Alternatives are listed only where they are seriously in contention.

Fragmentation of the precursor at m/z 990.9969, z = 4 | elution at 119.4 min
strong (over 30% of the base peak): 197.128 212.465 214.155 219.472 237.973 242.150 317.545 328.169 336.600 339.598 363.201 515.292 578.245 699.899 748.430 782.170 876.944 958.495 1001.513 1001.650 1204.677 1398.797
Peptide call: [Acetyl]-M[Oxidation]SGTAWANGTEVPPPAPSTYTPPPPPPPVETPAPAPVVK
ID confidence: toss-up, 60%
Could also be: other [toss-up, 40%]
Explained peaks: 363.201 (internal PPPA), 699.899 (y14²⁺), 748.430 (y15²⁺), 1204.677 (y12), 1398.797 (y14)

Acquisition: Sample from Chlorobaculum tepidum TLS. Sample conditions: material: whole cell lysate; time: 20 hours post incubation. Digestion of the proteins employed trypsin. Tandem mass spectra were obtained by HCD.